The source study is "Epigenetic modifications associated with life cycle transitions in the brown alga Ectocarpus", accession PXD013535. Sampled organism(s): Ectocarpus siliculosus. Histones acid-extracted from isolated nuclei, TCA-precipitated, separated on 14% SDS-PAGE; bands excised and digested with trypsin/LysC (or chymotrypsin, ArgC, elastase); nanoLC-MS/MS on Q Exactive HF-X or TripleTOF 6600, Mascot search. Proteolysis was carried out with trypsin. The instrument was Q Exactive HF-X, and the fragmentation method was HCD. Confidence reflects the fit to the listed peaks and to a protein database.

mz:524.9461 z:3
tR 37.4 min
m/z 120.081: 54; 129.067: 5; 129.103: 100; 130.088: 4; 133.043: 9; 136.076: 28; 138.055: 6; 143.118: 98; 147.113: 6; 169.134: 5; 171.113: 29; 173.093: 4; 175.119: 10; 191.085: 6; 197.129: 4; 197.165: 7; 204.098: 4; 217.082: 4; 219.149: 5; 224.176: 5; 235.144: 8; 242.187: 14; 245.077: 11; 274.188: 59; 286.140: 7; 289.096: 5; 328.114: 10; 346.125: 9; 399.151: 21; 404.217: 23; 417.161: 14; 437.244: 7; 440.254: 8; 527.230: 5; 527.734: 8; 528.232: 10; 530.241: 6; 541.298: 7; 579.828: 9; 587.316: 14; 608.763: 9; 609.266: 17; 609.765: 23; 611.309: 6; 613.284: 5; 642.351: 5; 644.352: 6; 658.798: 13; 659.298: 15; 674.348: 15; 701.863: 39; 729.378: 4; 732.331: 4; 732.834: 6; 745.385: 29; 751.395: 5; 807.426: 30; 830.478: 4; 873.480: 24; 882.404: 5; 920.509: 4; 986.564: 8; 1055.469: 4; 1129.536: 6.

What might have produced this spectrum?
AVDETAIKASPTDVR [secure]

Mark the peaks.
175.119 -> y(1), 274.188 -> y(2), 587.316 -> y(5), 674.348 -> y(6), 745.385 -> y(7), 873.480 -> y(8), 437.244 -> y(8)++, 986.564 -> y(9), 579.828 -> y(11)++, 644.352 -> y(12)++, 701.863 -> y(13)++, 751.395 -> y(14)++, 171.113 -> b(2), 286.140 -> b(3), 143.118 -> a(2), 328.114 -> internal DET-H2O, 346.125 -> internal DET, 417.161 -> internal DETA

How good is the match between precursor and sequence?
The calculated m/z comes out at 524.9458, for an error of +0.6 ppm.

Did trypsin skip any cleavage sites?
The number of missed sites is 1: after K8.

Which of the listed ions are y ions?
y1, y2, y5, y6, y7, y8, y9, y11, y12, y13 and y14.

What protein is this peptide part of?
60S ribosomal protein L27 (Esi_0016_0132, D7FLL5), residues 113 to 127.